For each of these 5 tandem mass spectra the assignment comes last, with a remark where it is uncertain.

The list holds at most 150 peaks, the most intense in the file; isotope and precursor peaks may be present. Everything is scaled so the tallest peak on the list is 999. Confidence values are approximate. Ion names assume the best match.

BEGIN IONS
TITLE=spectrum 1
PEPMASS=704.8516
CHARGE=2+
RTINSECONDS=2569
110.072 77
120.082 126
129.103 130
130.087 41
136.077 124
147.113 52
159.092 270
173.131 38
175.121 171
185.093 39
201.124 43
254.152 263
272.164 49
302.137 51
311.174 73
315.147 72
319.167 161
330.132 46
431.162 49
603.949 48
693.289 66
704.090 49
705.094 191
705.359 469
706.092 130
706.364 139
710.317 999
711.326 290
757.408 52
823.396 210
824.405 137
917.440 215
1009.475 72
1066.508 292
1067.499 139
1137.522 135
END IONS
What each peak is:
710.317 → y(6)
1066.508 → y(9)
711.326 → y(6) isotope
159.092 → Imm-W
254.152 → b(3)-18
823.396 → y(7)
175.121 → y(1)
824.405 → y(7) isotope
1137.522 → y(10)
315.147 → internal AGW
1009.475 → y(8)
693.289 → y(6)-17
272.164 → b(3)
201.124 → internal SL
173.131 → internal SL-28
ID: ASLAGWLP[Oxidation]SSM[Oxidation]TR
Chance of being right: 70%
Close rivals: n/a
Measured neutral mass: 1407.689 Da

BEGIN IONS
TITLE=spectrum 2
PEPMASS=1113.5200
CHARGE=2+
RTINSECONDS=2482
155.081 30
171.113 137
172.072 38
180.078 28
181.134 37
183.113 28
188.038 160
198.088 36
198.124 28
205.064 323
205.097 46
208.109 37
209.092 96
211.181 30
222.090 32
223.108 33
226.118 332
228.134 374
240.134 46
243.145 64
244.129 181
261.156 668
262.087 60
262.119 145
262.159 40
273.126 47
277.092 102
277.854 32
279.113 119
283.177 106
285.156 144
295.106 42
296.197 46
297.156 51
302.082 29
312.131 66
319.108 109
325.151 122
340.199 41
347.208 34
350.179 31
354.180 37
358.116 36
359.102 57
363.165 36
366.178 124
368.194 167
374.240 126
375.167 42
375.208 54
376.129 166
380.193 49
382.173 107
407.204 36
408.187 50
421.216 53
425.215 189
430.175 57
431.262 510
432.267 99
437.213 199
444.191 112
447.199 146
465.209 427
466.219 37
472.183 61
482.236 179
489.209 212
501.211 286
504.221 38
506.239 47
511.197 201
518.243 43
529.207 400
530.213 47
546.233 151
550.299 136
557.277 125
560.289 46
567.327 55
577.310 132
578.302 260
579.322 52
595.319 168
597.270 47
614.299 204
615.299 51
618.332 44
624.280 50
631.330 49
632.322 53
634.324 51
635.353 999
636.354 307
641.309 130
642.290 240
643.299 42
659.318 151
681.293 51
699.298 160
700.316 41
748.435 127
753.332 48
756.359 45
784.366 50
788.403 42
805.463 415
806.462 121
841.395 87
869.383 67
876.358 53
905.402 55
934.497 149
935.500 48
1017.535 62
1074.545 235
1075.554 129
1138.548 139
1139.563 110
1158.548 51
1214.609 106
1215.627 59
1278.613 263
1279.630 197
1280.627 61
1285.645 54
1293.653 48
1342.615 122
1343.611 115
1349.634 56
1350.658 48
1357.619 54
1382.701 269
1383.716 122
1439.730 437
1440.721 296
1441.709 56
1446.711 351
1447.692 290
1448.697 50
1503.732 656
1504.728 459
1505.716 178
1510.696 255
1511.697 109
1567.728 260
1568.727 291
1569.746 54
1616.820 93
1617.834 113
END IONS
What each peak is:
635.353 → y(6)
261.156 → y(2)
431.262 → y(4)
805.463 → y(8)
529.207 → b(6)-17
228.134 → b(3)
226.118 → internal GPA
636.354 → y(6) isotope
1568.727 → y(16) isotope
1567.728 → y(16)
1510.696 → y(15)
642.290 → b(7)-17
244.129 → y(2)-17
482.236 → b(6)-64
595.319 → b(7)-64
368.194 → b(5)-64
376.129 → internal GM[Oxidation]GN
659.318 → b(7)
546.233 → b(6)
934.497 → y(9)
262.119 → internal GFG
285.156 → internal GNI
171.113 → b(2)
641.309 → b(7)-18
748.435 → y(7)
374.240 → y(3)
1342.615 → y(13)
806.462 → y(8) isotope
1343.611 → y(13) isotope
319.108 → internal M[Oxidation]GN
1511.697 → y(15) isotope
432.267 → y(4) isotope
243.145 → y(2)-18
262.087 → internal GM[Oxidation]G
784.366 → y(16)^2
935.500 → y(9) isotope
530.213 → b(6)-17 isotope
518.243 → a(6)
375.167 → b(4)
262.159 → y(2) isotope
ID: GIGM[Oxidation]GNIGPAGM[Dioxidation]GMEGIGFGINK
Chance of being right: 55%
Close rivals: GIGM[Oxidation]GNIGPAGMGM[Dioxidation]EGIGFGINK, probability 30%
Protein: Heterogeneous nuclear ribonucleoprotein M (HNRNPM, P52272)
Measured neutral mass: 2225.025 Da

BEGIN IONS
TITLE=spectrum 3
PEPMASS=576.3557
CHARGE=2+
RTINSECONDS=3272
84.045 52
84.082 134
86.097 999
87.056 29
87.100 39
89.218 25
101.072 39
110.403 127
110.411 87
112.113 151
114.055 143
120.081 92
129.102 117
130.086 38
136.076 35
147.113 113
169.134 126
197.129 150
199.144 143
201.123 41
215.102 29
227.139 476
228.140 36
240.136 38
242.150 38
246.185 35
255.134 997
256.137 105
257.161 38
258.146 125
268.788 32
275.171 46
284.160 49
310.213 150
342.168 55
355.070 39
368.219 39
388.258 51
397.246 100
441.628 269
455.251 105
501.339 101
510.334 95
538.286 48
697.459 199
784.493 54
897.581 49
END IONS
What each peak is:
86.097 → Imm-L/I
255.134 → b(2)
227.139 → a(2)
697.459 → y(6)
112.113 → a(1)
197.129 → internal PV
310.213 → internal PVL
84.082 → Imm-K-17
169.134 → internal PV-28
258.146 → y(2)-17
129.102 → y(1)-18
147.113 → y(1)
256.137 → b(2) isotope
455.251 → b(4)
501.339 → y(4)
397.246 → internal ISPV
784.493 → y(7)
84.045 → Imm-Q-17
388.258 → y(3)
897.581 → y(8)
284.160 → internal SPV
275.171 → y(2)
201.123 → internal IS
368.219 → b(3)
87.100 → Imm-L/I isotope
101.072 → Imm-Q
242.150 → internal LQ
257.161 → y(2)-18
130.086 → y(1)-17
228.140 → a(2) isotope
ID: [Delta:H(2)C(2)]-IDISPVLLQK
Chance of being right: 85%
Close rivals: n/a
PTMs: an acetaldehyde adduct on the N-terminus
Calculated monoisotopic mass: 1150.6962 Da
Precursor mass error: +0.6 ppm
Protein: Double-strand break repair protein MRE11 (MRE11, P49959)
Measured neutral mass: 1150.697 Da
Order not shown by the fragments: I1-D2, P5-V6

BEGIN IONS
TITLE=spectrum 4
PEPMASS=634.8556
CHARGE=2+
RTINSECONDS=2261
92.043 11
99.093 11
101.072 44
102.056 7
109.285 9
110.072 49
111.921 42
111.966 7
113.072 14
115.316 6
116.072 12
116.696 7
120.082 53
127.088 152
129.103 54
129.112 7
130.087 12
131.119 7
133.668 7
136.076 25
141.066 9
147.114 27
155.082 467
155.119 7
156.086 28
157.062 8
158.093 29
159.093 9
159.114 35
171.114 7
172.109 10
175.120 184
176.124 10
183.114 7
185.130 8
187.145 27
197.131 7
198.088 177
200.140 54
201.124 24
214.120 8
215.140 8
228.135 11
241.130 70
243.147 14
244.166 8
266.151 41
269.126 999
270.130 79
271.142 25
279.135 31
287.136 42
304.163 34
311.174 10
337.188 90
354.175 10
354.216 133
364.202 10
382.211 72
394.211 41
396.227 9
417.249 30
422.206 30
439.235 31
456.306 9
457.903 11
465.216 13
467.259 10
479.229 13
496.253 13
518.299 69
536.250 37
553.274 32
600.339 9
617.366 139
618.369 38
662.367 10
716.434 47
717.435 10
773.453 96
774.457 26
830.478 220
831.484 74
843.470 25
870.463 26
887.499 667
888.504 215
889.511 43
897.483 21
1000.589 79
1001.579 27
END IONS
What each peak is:
269.126 → b(3)
887.499 → y(9)
155.082 → b(2)
830.478 → y(8)
888.504 → y(9) isotope
175.120 → y(1)
127.088 → a(2)
617.366 → y(5)
354.216 → a(4)
773.453 → y(7)
1000.589 → y(10)
270.130 → b(3) isotope
831.484 → y(8) isotope
382.211 → b(4)
241.130 → a(3)
518.299 → y(4)
200.140 → internal NL-28
716.434 → y(6)
889.511 → y(9) 2nd isotope
287.136 → y(2)-17
618.369 → y(5) isotope
536.250 → b(7)-17
304.163 → y(2)
553.274 → b(7)
439.235 → b(5)
417.249 → y(3)
422.206 → b(5)-17
158.093 → y(1)-17
156.086 → b(2) isotope
187.145 → internal TI-28
774.457 → y(7) isotope
271.142 → internal GGGV
201.124 → internal VT
479.229 → b(6)-17
496.253 → b(6)
228.135 → internal NL
176.124 → y(1) isotope
717.435 → y(6) isotope
364.202 → b(4)-18
600.339 → y(5)-17
215.140 → internal TI
214.120 → internal GGV
197.131 → internal TI-18
183.114 → internal VT-18
171.114 → internal LG
102.056 → Imm-E
ID: [Delta:H(2)C(2)]-AGNLGGGVVTIER
Chance of being right: 85%
Close rivals: n/a
PTMs: an acetaldehyde adduct on the N-terminus
Calculated monoisotopic mass: 1267.6884 Da
Precursor mass error: +6.5 ppm
Protein: Large ribosomal subunit protein eL22 (RPL22, P35268)
Measured neutral mass: 1267.697 Da
Order not shown by the fragments: A1-G2

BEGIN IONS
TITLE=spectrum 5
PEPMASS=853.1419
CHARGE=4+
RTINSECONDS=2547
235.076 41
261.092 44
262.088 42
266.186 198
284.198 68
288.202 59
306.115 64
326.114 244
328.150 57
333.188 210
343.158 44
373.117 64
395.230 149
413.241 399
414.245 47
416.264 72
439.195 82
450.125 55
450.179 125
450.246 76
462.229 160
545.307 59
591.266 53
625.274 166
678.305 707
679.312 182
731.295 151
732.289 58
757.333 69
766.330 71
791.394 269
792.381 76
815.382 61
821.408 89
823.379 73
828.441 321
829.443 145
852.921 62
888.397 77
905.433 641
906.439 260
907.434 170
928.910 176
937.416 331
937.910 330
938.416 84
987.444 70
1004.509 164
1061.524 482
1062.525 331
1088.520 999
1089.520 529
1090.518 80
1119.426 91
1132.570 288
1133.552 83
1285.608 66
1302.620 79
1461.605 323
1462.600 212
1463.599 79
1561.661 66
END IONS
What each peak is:
678.305 → y(6)
905.433 → y(8)
1061.524 → y(10)
413.241 → b(3)
1062.525 → y(10) isotope
937.416 → b(17)^2
937.910 → b(17)^2 isotope
1132.570 → y(11)
791.394 → y(7)
906.439 → y(8) isotope
333.188 → y(3)
266.186 → b(2)-18
679.312 → y(6) isotope
928.910 → b(17)-17^2
625.274 → b(17)^3
1004.509 → y(9)
462.229 → y(4)
395.230 → b(3)-18
938.416 → b(17)^2 2nd isotope
888.397 → y(8)-17
766.330 → b(14)^2
757.333 → b(14)-18^2
284.198 → b(2)
306.115 → internal ASM[Oxidation]
591.266 → y(5)
414.245 → b(3) isotope
235.076 → internal SM[Oxidation]
ID: [Acetyl]-LKEPGGGSFRDDDDINDVASM[Oxidation]AGVNLSEESAR
Chance of being right: 40%
Close rivals: n/a
Measured neutral mass: 3408.538 Da

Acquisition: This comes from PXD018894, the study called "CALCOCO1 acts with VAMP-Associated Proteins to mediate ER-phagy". The sample was taken from Homo sapiens. Experimental condition: strain: Flp-In T-REx HEK293; material: cell lysate; genotype: stable expression of EGFP-CALCOCO1; treatment: bait: EGFP-CALCOCO1; extract: GFP immunoprecipitate. Digestion protease: trypsin. The instrument was Q Exactive, and the fragmentation method was HCD.